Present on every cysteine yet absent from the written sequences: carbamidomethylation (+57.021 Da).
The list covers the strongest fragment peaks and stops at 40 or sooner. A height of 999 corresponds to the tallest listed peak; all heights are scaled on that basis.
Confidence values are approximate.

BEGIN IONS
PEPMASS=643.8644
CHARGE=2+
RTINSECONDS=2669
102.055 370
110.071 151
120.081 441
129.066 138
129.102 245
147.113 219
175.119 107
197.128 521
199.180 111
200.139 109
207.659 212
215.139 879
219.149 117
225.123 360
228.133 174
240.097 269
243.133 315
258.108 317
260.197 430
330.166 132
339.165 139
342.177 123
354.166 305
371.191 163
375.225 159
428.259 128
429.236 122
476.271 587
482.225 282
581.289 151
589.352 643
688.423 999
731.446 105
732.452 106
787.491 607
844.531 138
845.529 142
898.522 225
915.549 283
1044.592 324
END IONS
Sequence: ELEQVVITDLK 99%
Modifications: none; Calculated monoisotopic mass: 1285.7129 Da; Precursor error: +1.0 ppm; Backbone bonds with an ion: 9 of 10; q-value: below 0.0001; Protein match: BFN domain-containing protein (RAM_25395, A0A9R0NZI2); Order not shown by the fragments: E1-L2
Peak labels:
147.113 y1
260.197 y2
375.225 y3
476.271 y4
589.352 y5
688.423 y6
787.491 y7
915.549 y8
1044.592 y9
243.133 b2
129.102 y1-18
898.522 y8-17
225.123 b2-18
354.166 b3-18
482.225 b4-18
581.289 b5-18
102.055 a1
215.139 a2
200.139 int. QV-28
228.133 int. QV
240.097 int. EQ-18
258.108 int. EQ
330.166 int. ITD
371.191 int. LEQ
429.236 int. VITD

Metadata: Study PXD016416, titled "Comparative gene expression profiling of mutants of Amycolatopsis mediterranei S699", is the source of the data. Biological source: Amycolatopsis mediterranei S699. Sample conditions: material: cells. Proteolysis: trypsin. These spectra were measured on Q Exactive.